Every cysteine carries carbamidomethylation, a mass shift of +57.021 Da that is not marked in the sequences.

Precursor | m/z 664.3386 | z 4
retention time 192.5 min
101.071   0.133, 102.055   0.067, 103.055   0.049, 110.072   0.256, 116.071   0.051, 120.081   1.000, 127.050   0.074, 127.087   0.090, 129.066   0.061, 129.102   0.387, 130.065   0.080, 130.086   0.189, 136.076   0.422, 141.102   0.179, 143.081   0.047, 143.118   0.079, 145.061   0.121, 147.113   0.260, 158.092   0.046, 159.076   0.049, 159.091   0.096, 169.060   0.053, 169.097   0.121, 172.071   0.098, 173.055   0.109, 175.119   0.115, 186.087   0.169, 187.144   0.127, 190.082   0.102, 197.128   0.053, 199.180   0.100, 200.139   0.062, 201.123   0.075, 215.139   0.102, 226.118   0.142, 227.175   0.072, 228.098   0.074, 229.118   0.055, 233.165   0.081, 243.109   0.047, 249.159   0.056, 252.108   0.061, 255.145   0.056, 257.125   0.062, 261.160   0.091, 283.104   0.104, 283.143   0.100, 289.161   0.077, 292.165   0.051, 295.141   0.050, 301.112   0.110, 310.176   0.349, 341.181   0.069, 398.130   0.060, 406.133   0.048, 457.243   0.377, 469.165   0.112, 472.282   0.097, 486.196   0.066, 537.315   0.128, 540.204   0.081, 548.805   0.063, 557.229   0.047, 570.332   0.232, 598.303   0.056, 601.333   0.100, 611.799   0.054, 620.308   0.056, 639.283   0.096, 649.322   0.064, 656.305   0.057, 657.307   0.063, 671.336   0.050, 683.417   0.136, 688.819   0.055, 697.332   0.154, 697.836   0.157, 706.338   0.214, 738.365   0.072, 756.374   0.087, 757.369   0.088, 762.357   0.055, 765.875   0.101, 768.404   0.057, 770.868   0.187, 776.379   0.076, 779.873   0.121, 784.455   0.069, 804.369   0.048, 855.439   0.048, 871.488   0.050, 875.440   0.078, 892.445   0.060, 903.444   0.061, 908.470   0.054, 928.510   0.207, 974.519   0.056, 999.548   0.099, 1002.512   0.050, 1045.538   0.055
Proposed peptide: N[Deamidated]GQNAAVVHRFESFPAGSTLIFYK [likely, 75%] / NGQ[Deamidated]NAAVVHRFESFPAGSTLIFYK [unlikely, 15%]
Protein: Torsin-1A-interacting protein 1 (TOR1AIP1, Q5JTV8) | Residues: 471-494
Annotated peaks for the first candidate: {"Imm-Q": 101.071, "Imm-E": 102.055, "Imm-H": 110.072, "Imm-F": 120.081, "AG internal": 129.066, "y1-H2O": 129.102, "y1-NH3": 130.086, "Imm-Y": 136.076, "PA-CO internal": 141.102, "AA internal": 143.081, "a2": 145.061, "y1": 147.113, "GQ-CO internal": 158.092, "PA internal": 169.097, "b2": 173.055, "GQ internal": 186.087, "TL-CO internal": 187.144, "TL-H2O internal": 197.128, "LI-CO internal": 199.180, "TL internal": 215.139, "PAG internal": 226.118, "LI internal": 227.175, "IF-CO internal": 233.165, "QN internal": 243.109, "NAA internal": 257.125, "IF internal": 261.160, "b3-H2O": 283.104, "y2-H2O": 292.165, "b3": 301.112, "y2": 310.176, "b4-NH3": 398.130, "y3": 457.243, "b5-NH3": 469.165, "b5": 486.196, "b6-NH3": 540.204, "y10(2+)": 548.805, "b6": 557.229, "y4": 570.332, "b11(2+)": 598.303, "b7-NH3": 639.283, "b7": 656.305, "y5": 683.417, "b13-H2O(2+)": 697.332, "b13-NH3(2+)": 697.836, "b13(2+)": 706.338, "b14-H2O(2+)": 770.868, "b14(2+)": 779.873, "y6": 784.455, "y7": 871.488, "y8": 928.510, "y9": 999.548}

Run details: Derived from Homo sapiens. Sample details: material: peripheral blood mononuclear cells; treatment: untreated control; extract: cytoplasmic proteins; method: LC-MS/MS, Q Exactive. Digestion enzyme: trypsin. For these spectra the fragmentation method was HCD.